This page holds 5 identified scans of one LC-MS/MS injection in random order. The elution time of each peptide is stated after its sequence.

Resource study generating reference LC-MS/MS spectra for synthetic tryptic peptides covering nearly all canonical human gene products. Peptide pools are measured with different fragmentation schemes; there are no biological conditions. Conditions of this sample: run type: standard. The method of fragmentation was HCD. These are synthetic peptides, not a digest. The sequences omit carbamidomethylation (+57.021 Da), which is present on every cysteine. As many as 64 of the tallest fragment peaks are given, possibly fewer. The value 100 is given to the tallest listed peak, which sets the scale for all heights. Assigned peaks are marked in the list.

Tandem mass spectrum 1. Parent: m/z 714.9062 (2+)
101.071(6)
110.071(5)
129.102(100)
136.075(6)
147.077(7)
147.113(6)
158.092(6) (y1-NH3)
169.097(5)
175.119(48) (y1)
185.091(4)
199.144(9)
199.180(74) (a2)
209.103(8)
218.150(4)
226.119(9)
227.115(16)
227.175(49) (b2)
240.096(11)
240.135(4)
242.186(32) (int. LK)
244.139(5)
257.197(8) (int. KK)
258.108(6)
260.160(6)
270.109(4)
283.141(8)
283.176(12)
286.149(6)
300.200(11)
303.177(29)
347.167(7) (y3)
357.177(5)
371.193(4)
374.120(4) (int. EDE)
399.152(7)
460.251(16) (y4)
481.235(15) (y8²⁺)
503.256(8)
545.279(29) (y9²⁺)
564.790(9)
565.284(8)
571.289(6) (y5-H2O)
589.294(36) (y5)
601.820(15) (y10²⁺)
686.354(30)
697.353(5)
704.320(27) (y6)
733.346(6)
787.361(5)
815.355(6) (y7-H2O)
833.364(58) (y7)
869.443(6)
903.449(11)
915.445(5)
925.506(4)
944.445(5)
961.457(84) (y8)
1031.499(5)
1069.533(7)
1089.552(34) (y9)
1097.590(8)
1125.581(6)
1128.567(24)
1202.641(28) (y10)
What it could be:
1. LILKKEDELGDR | 99%
RT: 23.0 min

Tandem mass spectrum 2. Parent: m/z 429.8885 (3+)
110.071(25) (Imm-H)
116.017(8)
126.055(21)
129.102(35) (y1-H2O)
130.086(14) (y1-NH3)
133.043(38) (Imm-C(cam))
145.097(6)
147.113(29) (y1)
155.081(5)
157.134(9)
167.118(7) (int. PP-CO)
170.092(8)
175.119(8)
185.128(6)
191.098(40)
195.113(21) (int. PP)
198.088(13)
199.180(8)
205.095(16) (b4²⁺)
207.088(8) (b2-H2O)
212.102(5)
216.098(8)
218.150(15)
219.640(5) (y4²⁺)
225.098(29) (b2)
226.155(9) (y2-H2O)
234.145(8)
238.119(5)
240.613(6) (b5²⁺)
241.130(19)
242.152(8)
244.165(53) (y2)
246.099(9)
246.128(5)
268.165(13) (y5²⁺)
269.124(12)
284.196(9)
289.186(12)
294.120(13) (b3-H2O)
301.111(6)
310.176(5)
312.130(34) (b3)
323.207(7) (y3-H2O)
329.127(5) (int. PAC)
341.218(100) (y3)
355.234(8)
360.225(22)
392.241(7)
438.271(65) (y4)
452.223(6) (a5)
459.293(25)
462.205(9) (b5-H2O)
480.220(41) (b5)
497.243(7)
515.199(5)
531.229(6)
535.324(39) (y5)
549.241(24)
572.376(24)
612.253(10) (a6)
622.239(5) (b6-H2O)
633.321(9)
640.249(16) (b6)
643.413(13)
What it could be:
1. HSSPACLPPPPK | 99%
RT: 21.7 min

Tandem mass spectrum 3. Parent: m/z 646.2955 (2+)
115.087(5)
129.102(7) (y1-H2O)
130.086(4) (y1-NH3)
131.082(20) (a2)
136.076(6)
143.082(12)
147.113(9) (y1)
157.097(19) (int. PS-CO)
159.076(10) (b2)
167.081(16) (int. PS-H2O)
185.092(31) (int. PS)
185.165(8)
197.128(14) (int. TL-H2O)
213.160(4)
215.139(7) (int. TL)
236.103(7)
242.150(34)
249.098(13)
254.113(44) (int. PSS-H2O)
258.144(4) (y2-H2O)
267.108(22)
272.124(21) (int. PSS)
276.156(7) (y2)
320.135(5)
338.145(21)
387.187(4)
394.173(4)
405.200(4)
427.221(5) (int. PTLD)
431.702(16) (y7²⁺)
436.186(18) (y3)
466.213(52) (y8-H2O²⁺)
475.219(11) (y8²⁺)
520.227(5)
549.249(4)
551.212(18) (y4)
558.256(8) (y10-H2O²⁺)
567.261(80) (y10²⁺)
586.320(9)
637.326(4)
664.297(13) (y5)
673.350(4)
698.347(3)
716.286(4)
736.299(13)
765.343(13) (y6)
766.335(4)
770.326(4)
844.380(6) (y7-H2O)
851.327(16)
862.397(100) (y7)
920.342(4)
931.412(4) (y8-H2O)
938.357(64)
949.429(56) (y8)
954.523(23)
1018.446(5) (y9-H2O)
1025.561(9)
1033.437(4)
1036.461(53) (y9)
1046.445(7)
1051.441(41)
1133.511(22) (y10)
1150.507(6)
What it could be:
1. SAPSSPTLDCEK | 99%
Looks chimeric with: AAVLSDSEDEEK, charge 2, m/z 646.80; its peaks: b2 (143.082); b3 (242.150); y3 (405.200); y4 (520.227); y6 (736.299); y7 (851.327); y8 (938.357); y9 (1051.441); y10 (1150.507)
RT: 20.7 min

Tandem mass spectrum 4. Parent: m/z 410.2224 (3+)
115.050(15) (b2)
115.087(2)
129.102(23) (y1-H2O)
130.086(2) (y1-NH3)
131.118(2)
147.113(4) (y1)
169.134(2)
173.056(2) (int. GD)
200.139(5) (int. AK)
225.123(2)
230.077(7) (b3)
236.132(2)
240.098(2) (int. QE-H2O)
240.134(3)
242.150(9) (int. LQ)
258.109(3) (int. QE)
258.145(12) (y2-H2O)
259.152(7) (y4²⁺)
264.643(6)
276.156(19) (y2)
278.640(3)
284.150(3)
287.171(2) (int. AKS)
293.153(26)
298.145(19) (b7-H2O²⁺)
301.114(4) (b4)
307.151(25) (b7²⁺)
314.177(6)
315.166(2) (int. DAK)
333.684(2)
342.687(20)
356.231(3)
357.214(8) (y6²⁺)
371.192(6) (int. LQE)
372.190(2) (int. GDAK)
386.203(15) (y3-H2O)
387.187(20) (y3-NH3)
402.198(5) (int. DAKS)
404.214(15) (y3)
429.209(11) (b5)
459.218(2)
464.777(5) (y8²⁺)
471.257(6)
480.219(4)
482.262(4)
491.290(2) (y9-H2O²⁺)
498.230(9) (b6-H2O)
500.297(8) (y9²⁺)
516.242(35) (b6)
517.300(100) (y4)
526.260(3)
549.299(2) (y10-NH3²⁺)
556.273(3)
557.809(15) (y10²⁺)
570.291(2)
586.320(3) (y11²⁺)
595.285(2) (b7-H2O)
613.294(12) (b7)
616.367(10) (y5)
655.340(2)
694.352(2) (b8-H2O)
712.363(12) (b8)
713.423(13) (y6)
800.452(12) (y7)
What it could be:
1. GGDAKSPVLQEK | 99%
RT: 16.5 min

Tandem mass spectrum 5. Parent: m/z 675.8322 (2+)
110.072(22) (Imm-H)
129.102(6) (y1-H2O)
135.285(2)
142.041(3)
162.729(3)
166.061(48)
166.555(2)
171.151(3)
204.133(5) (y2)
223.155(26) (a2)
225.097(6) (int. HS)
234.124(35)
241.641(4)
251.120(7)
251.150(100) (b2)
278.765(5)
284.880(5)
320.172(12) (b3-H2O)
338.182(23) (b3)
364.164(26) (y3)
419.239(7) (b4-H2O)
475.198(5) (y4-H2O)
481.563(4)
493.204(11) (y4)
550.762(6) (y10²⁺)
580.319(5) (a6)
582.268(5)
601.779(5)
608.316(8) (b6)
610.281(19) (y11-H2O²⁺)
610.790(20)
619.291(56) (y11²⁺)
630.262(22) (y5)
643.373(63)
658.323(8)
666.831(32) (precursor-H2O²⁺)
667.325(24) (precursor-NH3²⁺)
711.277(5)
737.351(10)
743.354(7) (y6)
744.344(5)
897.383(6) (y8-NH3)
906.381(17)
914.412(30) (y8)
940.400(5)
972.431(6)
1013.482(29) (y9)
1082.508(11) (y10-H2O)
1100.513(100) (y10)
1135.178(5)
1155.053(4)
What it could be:
1. IHSVGNLHECGK | 99%
RT: 15.1 min